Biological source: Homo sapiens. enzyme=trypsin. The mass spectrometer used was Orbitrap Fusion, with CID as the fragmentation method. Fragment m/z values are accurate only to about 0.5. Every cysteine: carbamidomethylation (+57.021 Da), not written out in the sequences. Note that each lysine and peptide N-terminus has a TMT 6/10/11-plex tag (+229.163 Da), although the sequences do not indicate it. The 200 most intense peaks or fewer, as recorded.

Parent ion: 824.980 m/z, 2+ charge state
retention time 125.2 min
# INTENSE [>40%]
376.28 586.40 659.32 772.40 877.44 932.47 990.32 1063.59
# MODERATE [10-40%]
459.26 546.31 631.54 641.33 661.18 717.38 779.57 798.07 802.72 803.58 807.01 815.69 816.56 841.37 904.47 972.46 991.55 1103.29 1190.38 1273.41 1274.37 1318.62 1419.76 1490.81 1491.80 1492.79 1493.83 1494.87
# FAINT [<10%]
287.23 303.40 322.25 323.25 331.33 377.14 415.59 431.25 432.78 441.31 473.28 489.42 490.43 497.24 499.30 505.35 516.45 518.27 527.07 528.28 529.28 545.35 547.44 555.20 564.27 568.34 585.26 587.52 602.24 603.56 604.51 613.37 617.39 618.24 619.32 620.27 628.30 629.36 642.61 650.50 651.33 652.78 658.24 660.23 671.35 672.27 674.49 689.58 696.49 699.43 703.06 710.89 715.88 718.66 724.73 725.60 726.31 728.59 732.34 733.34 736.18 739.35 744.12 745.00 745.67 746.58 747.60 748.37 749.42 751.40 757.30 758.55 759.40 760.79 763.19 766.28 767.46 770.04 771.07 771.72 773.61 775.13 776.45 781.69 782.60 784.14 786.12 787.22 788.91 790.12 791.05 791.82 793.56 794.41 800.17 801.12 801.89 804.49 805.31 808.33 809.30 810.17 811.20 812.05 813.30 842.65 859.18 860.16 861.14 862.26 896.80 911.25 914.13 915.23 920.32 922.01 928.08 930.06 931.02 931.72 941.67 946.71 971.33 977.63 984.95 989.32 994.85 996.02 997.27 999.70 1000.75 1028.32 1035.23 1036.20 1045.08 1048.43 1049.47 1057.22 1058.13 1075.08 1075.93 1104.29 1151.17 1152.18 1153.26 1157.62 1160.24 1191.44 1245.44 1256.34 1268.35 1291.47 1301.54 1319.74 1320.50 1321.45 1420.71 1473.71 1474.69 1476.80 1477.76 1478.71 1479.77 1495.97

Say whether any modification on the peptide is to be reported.
The answer is no.

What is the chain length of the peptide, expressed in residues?
Residues: 10.

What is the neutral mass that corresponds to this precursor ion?
Evaluating 2 × (m/z − 1.00728) gives 1647.945 Da.

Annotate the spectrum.
* 376.28 = y1 +K
* 489.42 = y2 +I
* 586.40 = y3 +P
* 717.38 = y4 +M
* 877.44 = y5 +C
* 990.32 = y6 +L
* 1190.38 = y8 +SI
* 1318.62 = y9 +Q
* 331.33 = b1 +T
* 459.26 = b2 +Q
* 546.31 = b3 +S
* 659.32 = b4 +I
* 772.40 = b5 +L
* 932.47 = b6 +C
* 1063.59 = b7 +M
* 1273.41 = b9 +PI
* 972.46 = y6-H2O
* 528.28 = b3-H2O
* 641.33 = b4-H2O
* 431.25 = a2
* 518.27 = a3
* 904.47 = a6
* 815.69 = prec-H2O++
* 377.14 = y1 iso1
* 490.43 = y2 iso1
* 547.44 = b3 iso1
* 587.52 = y3 iso1
* 660.23 = b4 iso1
* 1191.44 = y8 iso1
* 1274.37 = b9 iso1
* 1319.74 = y9 iso1

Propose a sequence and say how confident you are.
TQSILCMPIK
How sure: 99%
Runners-up: none

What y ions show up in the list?
y1, y2, y3, y4, y5, y6, y8 and y9.

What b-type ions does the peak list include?
b1, b2, b3, b4, b5, b6, b7 and b9.